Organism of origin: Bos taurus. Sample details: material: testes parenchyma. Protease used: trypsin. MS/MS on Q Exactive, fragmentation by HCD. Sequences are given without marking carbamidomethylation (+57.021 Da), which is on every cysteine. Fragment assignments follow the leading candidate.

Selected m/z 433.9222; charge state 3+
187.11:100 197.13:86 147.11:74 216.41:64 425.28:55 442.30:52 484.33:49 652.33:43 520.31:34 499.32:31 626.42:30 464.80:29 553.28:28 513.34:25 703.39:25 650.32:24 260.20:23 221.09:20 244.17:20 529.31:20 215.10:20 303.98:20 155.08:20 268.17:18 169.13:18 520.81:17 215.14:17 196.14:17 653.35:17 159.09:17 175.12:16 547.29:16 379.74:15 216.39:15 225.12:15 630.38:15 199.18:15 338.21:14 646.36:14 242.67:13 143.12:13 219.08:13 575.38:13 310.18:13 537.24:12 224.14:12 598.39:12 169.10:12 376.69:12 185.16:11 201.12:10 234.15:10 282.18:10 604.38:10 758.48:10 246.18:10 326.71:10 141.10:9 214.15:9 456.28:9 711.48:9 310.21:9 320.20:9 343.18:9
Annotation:
mz,ion
147.11,y1
260.20,y2
630.38,y5
758.48,y6
379.74,y6^2
464.80,y8^2
529.31,y9^2
456.28,y8-NH3^2
520.31,y9-H2O^2
520.81,y9-NH3^2
225.12,b2-H2O
653.35,b6-NH3
215.14,a2
Match: EIEGLKQELIK, probability 99%
Mods: none
Theoretical neutral mass: 1298.7446 Da
Error: +0.2 ppm
Explained intensity: 21%
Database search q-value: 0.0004
From protein: Aminoacyl tRNA synthetase complex interacting multifunctional protein 1 (AIMP1, Q3ZBX5)
Species: Bos taurus
Precursor neutral mass: 1298.745 Da